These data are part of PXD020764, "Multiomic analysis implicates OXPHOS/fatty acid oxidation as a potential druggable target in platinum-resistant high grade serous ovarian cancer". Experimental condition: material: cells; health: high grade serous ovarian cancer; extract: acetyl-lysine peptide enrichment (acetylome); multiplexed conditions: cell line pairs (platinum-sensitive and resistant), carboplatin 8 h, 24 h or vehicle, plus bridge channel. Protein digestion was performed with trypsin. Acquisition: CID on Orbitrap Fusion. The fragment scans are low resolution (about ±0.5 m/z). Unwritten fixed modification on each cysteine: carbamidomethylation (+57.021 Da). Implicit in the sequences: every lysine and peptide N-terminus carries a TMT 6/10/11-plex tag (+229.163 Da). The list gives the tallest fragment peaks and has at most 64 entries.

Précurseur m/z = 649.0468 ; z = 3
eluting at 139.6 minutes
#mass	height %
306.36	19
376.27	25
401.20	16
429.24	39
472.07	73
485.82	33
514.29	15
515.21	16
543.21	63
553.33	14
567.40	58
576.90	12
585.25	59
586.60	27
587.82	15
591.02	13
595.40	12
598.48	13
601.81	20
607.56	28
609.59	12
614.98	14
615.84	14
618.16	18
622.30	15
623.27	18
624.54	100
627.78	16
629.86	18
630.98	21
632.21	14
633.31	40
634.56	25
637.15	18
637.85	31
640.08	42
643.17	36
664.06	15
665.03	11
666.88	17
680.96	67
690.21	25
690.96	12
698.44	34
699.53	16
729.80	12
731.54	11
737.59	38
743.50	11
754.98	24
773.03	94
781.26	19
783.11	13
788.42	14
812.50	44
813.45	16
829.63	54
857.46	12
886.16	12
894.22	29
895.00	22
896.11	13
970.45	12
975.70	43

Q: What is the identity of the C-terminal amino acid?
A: Residue: arginine (R).

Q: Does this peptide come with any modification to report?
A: No, there is none to report.

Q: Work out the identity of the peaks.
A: y3 401.20, b5++ 429.24, y4 472.07, b6++ 485.82, b2 515.21, b7++ or y5-H2O 567.40, y5 585.25, y10++ 601.81, b8++ 624.54, precursor-H2O+++ 643.17, b9++ 680.96, y6 698.44, y6 M+1 699.53, b10++ 737.59, b4 743.50, b11++ 773.03, y7 812.50, y7 M+1 813.45, b12++ 829.63, b5 857.46, b13++ 886.16, b6 970.45, y8 975.70

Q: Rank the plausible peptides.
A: REPMNIYNLIAIIR, 0.99

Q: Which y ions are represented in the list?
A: y3, y4, y5, y6, y7, y8 and y10.

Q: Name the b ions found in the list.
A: b2, b4, b5, b6, b8, b9, b10, b11, b12 and b13.

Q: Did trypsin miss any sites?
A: Uncut after R1; total 1.

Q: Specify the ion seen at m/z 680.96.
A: It is b9++ at m/z 680.96: the first 9 residues (REPMNIYNL), charge 2+.